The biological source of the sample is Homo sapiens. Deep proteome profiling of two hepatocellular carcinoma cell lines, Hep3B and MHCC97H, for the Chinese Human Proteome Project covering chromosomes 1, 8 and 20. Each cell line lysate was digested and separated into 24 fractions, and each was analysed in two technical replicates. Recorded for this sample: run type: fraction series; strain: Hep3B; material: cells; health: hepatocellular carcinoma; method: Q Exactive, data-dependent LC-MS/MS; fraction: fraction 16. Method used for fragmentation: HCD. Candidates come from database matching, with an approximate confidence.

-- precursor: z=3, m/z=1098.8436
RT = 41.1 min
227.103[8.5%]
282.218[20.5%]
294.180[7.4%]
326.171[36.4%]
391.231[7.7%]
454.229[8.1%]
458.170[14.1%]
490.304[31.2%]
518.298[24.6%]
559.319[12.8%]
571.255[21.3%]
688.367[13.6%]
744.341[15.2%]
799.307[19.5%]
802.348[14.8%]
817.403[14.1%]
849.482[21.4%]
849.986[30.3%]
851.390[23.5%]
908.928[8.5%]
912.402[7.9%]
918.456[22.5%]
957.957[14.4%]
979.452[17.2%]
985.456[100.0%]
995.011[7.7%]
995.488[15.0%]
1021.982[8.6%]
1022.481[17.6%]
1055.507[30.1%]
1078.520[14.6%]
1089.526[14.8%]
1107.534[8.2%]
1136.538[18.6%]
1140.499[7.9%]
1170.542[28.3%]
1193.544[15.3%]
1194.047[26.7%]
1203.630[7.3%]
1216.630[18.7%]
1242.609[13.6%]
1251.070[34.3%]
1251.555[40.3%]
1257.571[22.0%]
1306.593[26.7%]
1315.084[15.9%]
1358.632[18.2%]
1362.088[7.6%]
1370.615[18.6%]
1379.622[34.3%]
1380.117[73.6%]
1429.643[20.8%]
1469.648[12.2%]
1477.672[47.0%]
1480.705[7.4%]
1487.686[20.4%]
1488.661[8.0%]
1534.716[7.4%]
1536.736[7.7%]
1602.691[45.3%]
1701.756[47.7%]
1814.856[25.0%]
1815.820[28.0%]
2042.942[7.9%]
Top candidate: EPLPVEQDDDIEVIVDETSDHTEETSPVR picked at isotope +1
Match probability: 90%
Other candidates: none in contention
Mods: none
Formula: C138H217N35O58
Bond coverage: 20 of 28
Protein: Autophagy-related protein 16-1 (ATG16L1, Q676U5)
Location: 230-258
Neutral mass: 3293.509 Da (M+1 peak)
Assigned peaks: 227.103 = b2, 326.171 = internal PVE, 454.229 = internal PVEQ, 518.298 = b5-H2O, 559.319 = y5, 688.367 = y6, 744.341 = y13++, 817.403 = y7, 851.390 = y15++, 918.456 = y8, 985.456 = y26+++, 1021.982 = y18++, 1022.481 = y18++ M+1, 1055.507 = y9, 1078.520 = y19++, 1170.542 = y10, 1193.544 = y21++, 1194.047 = y21++ M+1, 1251.070 = y22++, 1251.555 = b11, 1257.571 = y11, 1306.593 = y23-NH3++, 1315.084 = y23++, 1358.632 = y12, 1370.615 = y24-H2O++, 1379.622 = y24++, 1380.117 = y24++ M+1, 1469.648 = y13-H2O, 1477.672 = y26++, 1487.686 = y13, 1602.691 = y14, 1701.756 = y15, 1814.856 = y16, 2042.942 = y18